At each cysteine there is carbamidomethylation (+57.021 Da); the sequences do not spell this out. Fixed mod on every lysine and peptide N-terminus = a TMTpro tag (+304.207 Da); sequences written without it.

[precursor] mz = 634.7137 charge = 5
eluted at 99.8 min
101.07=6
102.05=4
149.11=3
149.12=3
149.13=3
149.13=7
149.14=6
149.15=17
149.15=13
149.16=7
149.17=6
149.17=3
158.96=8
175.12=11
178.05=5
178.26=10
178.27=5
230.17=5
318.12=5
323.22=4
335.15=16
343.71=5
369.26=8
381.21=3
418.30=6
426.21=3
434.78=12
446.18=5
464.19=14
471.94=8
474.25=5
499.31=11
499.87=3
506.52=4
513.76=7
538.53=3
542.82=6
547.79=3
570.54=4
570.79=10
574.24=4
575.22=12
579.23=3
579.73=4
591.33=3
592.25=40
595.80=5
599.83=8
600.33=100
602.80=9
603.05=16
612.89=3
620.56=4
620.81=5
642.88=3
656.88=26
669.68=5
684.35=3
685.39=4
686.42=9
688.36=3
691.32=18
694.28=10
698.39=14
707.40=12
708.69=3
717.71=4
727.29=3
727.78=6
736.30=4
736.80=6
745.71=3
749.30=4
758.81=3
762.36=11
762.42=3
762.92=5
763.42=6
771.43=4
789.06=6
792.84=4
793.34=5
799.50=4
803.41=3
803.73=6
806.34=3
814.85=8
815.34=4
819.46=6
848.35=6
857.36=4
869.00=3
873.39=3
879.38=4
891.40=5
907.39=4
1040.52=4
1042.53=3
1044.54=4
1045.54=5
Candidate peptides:
1. KMESDLTQLQTEVEEAVQECR plus a calcium ion in place of two protons (+37.947 Da), site not determined 0.90
Organism: Mus musculus; Neutral mass: 3168.532 Da
Identified fragments: imm. Q at 101.07, imm. E at 102.05, y1 at 175.12, y2-17 at 318.12, y2 at 335.15, b1(2+) at 369.26, b2(2+) at 434.78, y3-18 at 446.18, y3 at 464.19, b3(2+) at 499.31, b4(2+) at 542.82, y4-18 at 574.24, y4-17 at 575.22, y9(2+) at 579.23, y9(2+) 13C at 579.73, b5-18(2+) at 591.33, y4 at 592.25, b5(2+) at 600.33, b6(2+) at 656.88, y5 at 691.32, y11(2+) at 694.28, b7-18(2+) at 698.39, b7(2+) at 707.40, y12-18(2+) at 749.30, y6 at 762.36, b8-18(2+) at 762.42, b8-18(2+) 13C at 762.92, b8-18(2+) 13C2 at 763.42, b8(2+) at 771.43, y13-17(2+) at 806.34, y13(2+) at 814.85, b9-17(2+) at 819.46, y7-18 at 873.39, y7 at 891.40

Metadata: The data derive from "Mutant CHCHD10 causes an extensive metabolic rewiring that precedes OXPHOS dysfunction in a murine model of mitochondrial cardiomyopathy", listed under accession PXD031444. The material is from Mus musculus. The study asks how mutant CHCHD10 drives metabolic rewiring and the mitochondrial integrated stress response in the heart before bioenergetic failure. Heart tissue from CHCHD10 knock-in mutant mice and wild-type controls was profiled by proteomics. The sample: material: heart. Cleavage enzyme: trypsin. Instrument: Orbitrap Fusion Lumos, HCD.